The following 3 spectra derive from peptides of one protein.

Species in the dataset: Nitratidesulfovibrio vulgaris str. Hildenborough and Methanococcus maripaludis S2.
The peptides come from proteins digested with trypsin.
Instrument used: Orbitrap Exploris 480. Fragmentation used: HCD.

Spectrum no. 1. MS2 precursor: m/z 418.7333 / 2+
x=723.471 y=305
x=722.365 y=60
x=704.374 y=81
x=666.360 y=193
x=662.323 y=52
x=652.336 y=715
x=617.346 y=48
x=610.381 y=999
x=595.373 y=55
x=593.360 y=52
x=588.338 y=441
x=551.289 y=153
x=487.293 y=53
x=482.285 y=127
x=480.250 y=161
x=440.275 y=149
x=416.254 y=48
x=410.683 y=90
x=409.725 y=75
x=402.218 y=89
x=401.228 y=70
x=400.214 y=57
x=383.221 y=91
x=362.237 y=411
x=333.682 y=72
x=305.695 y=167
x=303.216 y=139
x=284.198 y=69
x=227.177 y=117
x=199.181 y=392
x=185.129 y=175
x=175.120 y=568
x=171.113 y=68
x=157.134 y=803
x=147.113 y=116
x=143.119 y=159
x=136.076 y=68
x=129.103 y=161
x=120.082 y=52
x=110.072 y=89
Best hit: AITASM[Oxidation]VK
ID confidence: high
What each peak is:
- y1, 147.113
- y4, 480.250
- y5, 551.289
- y6, 652.336
- b2, 185.129
- y1-H2O, 129.103
- y4-CH4SO, 416.254
- y6-CH4SO, 588.338
- a2, 157.134
- parent-H2O^2, 409.725

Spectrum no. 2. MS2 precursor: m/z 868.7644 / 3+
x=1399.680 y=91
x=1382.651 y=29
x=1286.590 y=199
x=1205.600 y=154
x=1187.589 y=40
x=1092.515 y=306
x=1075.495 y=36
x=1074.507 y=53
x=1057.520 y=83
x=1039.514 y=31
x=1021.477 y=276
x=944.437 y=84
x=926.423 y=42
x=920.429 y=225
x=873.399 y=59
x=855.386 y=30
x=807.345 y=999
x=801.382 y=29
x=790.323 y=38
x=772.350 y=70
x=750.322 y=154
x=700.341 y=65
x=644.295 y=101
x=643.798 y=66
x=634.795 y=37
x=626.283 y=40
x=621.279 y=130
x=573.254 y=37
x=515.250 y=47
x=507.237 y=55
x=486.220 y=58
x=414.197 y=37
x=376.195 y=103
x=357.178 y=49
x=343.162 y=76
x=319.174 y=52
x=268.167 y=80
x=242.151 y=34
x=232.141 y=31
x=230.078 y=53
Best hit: GALDESAQTAINDIIATLGENMGSGR
ID confidence: high
What each peak is:
- y2, 232.141
- y3, 319.174
- y4, 376.195
- y5, 507.237
- y6, 621.279
- y7, 750.322
- y8, 807.345
- y9, 920.429
- y10, 1021.477
- y11, 1092.515
- y12, 1205.600
- b3, 242.151
- b4, 357.178
- b5, 486.220
- b6, 573.254
- b7, 644.295
- b8, 772.350
- b9, 873.399
- b10, 944.437
- b11, 1057.520
- b13, 1286.590
- b14, 1399.680
- y8-NH3, 790.323
- y11-H2O, 1074.507
- y11-NH3, 1075.495
- y12-H2O, 1187.589
- b7-H2O, 626.283
- b9-H2O, 855.386
- b10-H2O, 926.423
- b11-H2O, 1039.514
- b14-NH3, 1382.651
- internal-ND, 230.078
- internal-IND, 343.162
- internal-AIND, 414.197

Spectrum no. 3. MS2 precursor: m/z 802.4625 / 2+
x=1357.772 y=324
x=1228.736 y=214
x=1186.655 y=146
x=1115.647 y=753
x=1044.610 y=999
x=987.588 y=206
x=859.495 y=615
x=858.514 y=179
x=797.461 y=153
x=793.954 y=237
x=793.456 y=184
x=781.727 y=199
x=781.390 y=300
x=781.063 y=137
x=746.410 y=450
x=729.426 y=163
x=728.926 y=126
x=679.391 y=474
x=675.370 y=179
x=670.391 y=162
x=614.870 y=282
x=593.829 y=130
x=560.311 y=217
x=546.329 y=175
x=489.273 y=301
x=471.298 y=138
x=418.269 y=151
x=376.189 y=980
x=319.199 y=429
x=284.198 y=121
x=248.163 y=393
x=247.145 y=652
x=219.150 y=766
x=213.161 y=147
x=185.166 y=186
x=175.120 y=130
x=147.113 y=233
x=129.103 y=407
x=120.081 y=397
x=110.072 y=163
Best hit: FVELAGKLAEQVATK
ID confidence: high
What each peak is:
- y1, 147.113
- y2, 248.163
- y3, 319.199
- y4, 418.269
- y5, 546.329
- y6, 675.370
- y7, 746.410
- y8, 859.495
- y9, 987.588
- y10, 1044.610
- y11, 1115.647
- y12, 1228.736
- y12^2, 614.870
- y13, 1357.772
- y13^2, 679.391
- y14^2, 728.926
- b2, 247.145
- b3, 376.189
- b4, 489.273
- b5, 560.311
- b8, 858.514
- b11, 1186.655
- b11^2, 593.829
- y1-H2O, 129.103
- y13-H2O^2, 670.391
- a2, 219.150
- parent-H2O^2, 793.456
- parent-NH3^2, 793.954
- immonium F, 120.081
- y14^2+i, 729.426

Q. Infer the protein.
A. Elongation factor Ts (tsf, Q72DQ6, Nitratidesulfovibrio vulgaris).

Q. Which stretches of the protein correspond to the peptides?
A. AITASMVK (2-9), FVELAGKLAEQVATK (90-104), GALDESAQTAINDIIATLGENMGSGR (105-130).

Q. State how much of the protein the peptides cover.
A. 49 of 287 residues (17%).